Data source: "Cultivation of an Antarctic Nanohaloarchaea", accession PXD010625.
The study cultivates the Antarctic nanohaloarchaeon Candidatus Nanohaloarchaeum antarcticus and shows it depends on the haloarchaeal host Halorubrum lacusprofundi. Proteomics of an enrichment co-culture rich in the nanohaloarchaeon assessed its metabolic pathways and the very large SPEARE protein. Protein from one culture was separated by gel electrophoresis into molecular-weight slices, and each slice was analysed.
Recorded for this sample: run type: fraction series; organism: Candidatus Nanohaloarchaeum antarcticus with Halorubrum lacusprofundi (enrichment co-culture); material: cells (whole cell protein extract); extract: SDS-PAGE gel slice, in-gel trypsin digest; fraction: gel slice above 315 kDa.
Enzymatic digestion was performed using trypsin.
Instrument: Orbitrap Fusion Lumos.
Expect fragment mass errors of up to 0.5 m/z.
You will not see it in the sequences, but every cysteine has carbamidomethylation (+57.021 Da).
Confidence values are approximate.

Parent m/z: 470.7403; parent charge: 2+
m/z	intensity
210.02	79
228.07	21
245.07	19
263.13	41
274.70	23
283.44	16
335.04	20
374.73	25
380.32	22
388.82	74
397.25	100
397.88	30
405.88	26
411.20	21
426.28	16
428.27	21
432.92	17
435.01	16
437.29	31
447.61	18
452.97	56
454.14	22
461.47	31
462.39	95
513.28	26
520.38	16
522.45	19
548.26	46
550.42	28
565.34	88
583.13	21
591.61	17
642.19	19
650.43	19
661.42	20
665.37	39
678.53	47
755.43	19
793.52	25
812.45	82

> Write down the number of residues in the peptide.
A total of 8 residues.

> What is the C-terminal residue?
E = glutamate.

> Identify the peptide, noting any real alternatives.
KGIEHLDE, almost certain

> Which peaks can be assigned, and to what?
b_7++ 397.25
b_5+ 565.34
y_7+ 812.45
b_6+ 678.53
y_2+ 263.13
parent-H2O++ 461.47
y_4+ 513.28
b_7+ 793.52
b_4-NH3+ 411.20
b_4+ 428.27
b_6-NH3+ 661.42
y_2-H2O+ 245.07
a_6+ 650.43
y_5+ 642.19
y_6+ 755.43

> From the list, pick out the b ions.
b4, b5, b6 and b7.

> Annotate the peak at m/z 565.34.
That's b_5+ at m/z 565.34, in other words the first 5 residues (KGIEH), charge 1+.

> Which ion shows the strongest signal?
mz=397.25; ion=b_7++; description=the first 7 residues (KGIEHLD), charge 2+

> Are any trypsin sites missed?
1 missed, following K1.